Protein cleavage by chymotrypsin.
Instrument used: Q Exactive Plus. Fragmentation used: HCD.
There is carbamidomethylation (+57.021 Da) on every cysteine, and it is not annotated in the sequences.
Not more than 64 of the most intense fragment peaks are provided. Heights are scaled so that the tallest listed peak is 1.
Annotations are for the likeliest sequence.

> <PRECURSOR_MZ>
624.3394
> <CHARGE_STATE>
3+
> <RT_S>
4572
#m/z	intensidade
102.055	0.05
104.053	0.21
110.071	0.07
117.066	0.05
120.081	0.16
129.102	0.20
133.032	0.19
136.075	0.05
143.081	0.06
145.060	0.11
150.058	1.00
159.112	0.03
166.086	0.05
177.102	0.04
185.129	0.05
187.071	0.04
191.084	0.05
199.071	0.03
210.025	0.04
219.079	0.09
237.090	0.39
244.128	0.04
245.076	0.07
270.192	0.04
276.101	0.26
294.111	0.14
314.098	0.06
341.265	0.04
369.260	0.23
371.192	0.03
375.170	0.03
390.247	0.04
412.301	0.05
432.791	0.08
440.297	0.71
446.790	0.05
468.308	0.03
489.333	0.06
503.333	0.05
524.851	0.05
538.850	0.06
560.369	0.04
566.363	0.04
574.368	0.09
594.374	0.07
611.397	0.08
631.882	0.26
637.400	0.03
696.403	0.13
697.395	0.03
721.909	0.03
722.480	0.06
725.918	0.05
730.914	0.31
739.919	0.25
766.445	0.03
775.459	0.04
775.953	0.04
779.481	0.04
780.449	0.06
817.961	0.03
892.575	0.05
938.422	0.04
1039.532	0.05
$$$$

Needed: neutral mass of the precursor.
Subtract 1.00728 from the m/z and multiply the result by 3: 1869.996 Da.

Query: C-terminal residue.
It is methionine (M).

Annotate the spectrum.
y1 at 150.058; b4 at 440.297; y2 at 237.090; b15-H2O^2 at 730.914; y3-H2O at 276.101; b13^2 at 631.882; b15^2 at 739.919; b3 at 369.260; imm. M at 104.053; y3 at 294.111; b14^2 at 696.403; int(GS) at 145.060; b12^2 at 574.368; y2-H2O at 219.079; int(DE) at 245.076; b6 at 594.374; b11^2 at 538.850; int(AA) at 143.081; b16-H2O^2 at 780.449; a4 at 412.301; b10^2 at 503.333; b9^2 at 446.790; b9 at 892.575; imm. E at 102.055; int(LA) at 185.129; int(GS-CO) at 117.066; int(AD) at 187.071; int(SVG) at 244.128; b8 at 779.481; int(PGKGIL) at 566.363; b2 at 270.192; a3 at 341.265; b8^2 at 390.247; int(LAAD) at 371.192; y4-H2O at 375.170; b17^2 at 817.961

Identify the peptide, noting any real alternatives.
RIVAPGKGILAADESVGSM
Assignment confidence: very high, 99%